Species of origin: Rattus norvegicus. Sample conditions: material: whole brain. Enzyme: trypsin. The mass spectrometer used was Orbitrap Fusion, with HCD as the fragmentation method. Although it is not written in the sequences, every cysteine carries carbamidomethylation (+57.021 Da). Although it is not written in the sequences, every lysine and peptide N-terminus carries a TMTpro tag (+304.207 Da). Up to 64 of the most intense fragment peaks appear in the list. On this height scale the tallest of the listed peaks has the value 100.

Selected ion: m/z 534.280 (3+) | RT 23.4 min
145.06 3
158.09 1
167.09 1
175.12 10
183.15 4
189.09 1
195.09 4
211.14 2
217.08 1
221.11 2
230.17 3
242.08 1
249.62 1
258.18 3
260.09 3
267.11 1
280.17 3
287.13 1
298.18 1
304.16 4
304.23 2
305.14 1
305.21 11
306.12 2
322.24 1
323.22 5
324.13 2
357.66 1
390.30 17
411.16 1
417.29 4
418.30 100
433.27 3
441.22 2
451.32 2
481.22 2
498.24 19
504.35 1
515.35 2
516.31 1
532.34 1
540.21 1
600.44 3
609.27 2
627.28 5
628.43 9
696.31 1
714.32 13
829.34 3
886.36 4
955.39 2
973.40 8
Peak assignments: 175.12 y1, 304.16 y2, 441.22 y3, 221.11 y3^2, 498.24 y4, 249.62 y4^2, 627.28 y5, 714.32 y6, 357.66 y6^2, 829.34 y7, 886.36 y8, 973.40 y9, 418.30 b1, 515.35 b2, 628.43 b3, 158.09 y1-NH3, 287.13 y2-NH3, 481.22 y4-NH3, 609.27 y5-H2O, 305.14 y5-H2O^2, 696.31 y6-H2O, 955.39 y9-H2O, 390.30 a1, 600.44 a3, 145.06 internal-SG, 167.09 internal-GH-CO, 183.15 internal-PL-CO, 189.09 internal-SE-CO, 195.09 internal-GH, 211.14 internal-PL, 217.08 internal-SE, 242.08 internal-SGD-H2O, 260.09 internal-SGD, 267.11 internal-HE, 280.17 internal-PLS-H2O, 298.18 internal-PLS, 306.12 internal-EGH-H2O, 324.13 internal-EGH, 411.16 internal-SEGH, 305.21 cleaved tag
Best candidate: LPLSGDSEGHER, firm
Modifications: only the fixed ones | Theoretical neutral mass: 1599.8177 Da | Matched intensity: 90% | Cleavages seen: 11 of 11 | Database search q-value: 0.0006 | From protein: Triple functional domain protein (Trio, F1M0Z1) | Measured neutral mass: 1599.818 Da